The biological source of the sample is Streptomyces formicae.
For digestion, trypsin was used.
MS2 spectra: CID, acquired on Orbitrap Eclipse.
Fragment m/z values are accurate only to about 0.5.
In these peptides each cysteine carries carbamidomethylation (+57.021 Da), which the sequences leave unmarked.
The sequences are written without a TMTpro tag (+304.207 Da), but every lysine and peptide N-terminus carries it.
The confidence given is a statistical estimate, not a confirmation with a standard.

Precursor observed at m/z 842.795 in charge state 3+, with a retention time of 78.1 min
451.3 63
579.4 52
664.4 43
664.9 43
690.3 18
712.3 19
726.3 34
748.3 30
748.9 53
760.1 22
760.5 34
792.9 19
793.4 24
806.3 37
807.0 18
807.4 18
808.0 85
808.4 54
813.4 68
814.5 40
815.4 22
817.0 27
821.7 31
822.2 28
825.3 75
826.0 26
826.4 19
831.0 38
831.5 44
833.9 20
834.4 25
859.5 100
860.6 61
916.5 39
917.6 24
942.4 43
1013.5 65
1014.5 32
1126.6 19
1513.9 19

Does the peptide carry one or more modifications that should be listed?
Yep: oxidation on M17.

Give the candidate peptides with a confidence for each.
DVLGAVGPLNSSVAESM(ox)QK
Confidence in the match: 99%

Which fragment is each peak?
451.3 (y1) | 579.4 (y2) | 664.4 (b11++) | 726.3 (y3) | 760.5 (b5) | 793.4 (b14++) | 806.3 (y12++) | 813.4 (y4) | 814.5 (y4 iso1) | 834.4 (y13++) | 859.5 (b6) | 860.6 (b6 iso1) | 916.5 (b7) | 917.6 (b7 iso1) | 942.4 (y5) | 1013.5 (y6 or b8) | 1126.6 (b9) | 1513.9 (b13)